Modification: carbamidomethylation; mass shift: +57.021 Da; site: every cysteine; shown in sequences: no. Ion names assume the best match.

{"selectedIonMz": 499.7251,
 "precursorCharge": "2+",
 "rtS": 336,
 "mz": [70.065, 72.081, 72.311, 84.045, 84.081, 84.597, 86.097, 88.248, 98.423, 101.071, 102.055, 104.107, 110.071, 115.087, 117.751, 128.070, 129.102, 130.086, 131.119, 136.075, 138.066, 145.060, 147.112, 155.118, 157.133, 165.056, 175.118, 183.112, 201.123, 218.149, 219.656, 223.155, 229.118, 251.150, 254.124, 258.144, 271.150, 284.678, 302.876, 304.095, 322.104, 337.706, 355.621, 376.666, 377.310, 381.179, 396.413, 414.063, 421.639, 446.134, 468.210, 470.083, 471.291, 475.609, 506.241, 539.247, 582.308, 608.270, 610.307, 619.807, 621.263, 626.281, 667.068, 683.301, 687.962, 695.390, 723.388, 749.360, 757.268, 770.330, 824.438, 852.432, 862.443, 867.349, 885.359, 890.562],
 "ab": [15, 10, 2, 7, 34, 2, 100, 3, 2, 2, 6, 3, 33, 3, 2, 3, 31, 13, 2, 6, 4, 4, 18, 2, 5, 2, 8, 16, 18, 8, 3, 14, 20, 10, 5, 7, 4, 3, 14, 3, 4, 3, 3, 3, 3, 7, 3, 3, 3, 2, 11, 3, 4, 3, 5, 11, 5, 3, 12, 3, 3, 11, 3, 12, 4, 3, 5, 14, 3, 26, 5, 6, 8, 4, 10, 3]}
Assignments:
- imm L/I, 86.097
- imm K-NH3, 84.081
- y1-H2O, 129.102
- y8, 770.330
- b2, 229.118
- y1, 147.112
- a2, 201.123
- y1-NH3, 130.086
- y7, 683.301
- y6, 626.281
- y5, 539.247
- y4, 468.210
- y9, 885.359
- y2, 218.149
- y3, 381.179
- y9-H2O, 867.349
- int SG, 145.060
- int ASM[Dioxidation], 322.104
- int ASM[Dioxidation]-H2O, 304.095
- y8-H2O 2+, 376.666
- y6-H2O, 608.270
Likeliest peptide: LDSGSASM[Dioxidation]AK
How sure: 90%
PTMs: dioxidation on M8
Elemental formula: C38H67N11O18S
Precursor mass error: -3.0 ppm
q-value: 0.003
Organism: Mus musculus
Observed mass: 997.436 Da

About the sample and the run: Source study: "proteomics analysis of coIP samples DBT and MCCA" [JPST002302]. Source organism: Mus musculus. Sample conditions: genotype: wild type; treatment: anti-MCCA antibody pull-down. The enzyme used for digestion was trypsin. Setup: Q Exactive, HCD.